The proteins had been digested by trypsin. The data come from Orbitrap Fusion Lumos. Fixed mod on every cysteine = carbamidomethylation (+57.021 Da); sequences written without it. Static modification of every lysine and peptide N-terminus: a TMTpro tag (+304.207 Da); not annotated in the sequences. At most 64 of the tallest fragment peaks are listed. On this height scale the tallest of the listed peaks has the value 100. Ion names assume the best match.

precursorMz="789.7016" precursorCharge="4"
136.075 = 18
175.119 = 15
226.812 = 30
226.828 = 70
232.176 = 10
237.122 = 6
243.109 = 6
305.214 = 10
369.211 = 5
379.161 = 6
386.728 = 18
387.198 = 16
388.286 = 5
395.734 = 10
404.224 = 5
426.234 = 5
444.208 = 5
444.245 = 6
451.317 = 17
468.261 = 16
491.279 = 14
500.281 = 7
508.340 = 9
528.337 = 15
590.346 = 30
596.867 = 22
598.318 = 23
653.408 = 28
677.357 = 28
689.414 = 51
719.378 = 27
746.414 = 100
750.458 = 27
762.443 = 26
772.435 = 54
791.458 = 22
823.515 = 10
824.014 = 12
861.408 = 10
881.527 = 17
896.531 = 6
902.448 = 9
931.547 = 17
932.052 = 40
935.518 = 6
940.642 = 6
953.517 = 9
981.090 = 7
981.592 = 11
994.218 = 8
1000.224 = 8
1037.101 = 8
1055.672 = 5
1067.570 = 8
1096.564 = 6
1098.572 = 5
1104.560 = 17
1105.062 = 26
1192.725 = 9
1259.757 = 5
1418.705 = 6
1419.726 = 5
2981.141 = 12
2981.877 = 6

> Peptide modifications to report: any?
The answer is no.

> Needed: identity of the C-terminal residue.
Lysine, K.

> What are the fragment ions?
136.08: Imm-Y | 305.21: whole tag | 379.16: internal-TYN | 444.21: internal-QVTD | 451.32: y1 | 491.28: b2 | 508.34: y2 | 528.34: y4(2+) | 590.35: b3 | 596.87: y5(2+) | 653.41: y6(2+) | 689.41: b4 | 823.52: y9(2+) | 824.01: y9(2+)+i | 931.55: y11(2+) | 935.52: b6-H2O | 940.64: y3 | 953.52: b6 | 981.09: y12(2+) | 981.59: y12(2+)+i | 1055.67: y4 | 1067.57: b7 | 1192.73: y5

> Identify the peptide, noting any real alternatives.
ADVVTYNQVTDVQILHDKGK
ID confidence: very high, 99%
Other possibilities: none close

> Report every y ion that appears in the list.
y1, y2, y3, y4, y5, y6, y9, y11 and y12.

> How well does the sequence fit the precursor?
The m/z calculates to 789.7025, so the error is -1.1 ppm.